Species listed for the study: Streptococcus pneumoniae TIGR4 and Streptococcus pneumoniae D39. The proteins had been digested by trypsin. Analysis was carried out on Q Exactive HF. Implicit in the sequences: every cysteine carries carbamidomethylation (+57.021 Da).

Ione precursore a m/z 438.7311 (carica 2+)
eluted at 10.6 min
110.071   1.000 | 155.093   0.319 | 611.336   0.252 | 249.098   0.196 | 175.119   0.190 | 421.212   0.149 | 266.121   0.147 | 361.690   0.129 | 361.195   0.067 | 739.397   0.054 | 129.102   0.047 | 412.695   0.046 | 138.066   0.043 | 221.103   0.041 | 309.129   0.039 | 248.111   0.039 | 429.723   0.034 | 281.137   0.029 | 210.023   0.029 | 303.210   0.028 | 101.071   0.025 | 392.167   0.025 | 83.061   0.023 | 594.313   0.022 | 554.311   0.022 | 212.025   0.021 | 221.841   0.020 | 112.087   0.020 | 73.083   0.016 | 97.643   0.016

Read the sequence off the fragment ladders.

In neutral form, the 2+ precursor at m/z 438.7311 has a mass of 875.448 Da.

Series: y; read from: C-terminus; start: water plus a proton (19.018):
y1 175.119: +156.101 = R
y2 303.210: +128.091 = K
y(n) 554.311: +251.101 = a mass that would fit H + N
y(n) 611.336: +57.025 = G
y(n) 739.397: +128.061 = Q
Last y -> MH+ (whole peptide): 137.06 = H

Sequence with mass gaps: HQG<gap 251.101>KR.

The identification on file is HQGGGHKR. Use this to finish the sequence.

Gap 251.101 -> GGH (251.102)
The whole peptide comes to 875.447 Da, against 875.448 measured.

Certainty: almost certain, 99%
What each peak is: immonium Q = 101.071 | immonium H = 110.071 | immonium R-NH3 = 112.087 | y1+ = 175.119 | b2-H2O+ = 248.111 | b2-NH3+ = 249.098 | b2+ = 266.121 | y2+ = 303.210 | int(GGGH) = 309.129 | y7-NH3++ = 361.690 | parent-H2O++ = 429.723 | y5+ = 554.311 | y6-NH3+ = 594.313 | y6+ = 611.336 | y7+ = 739.397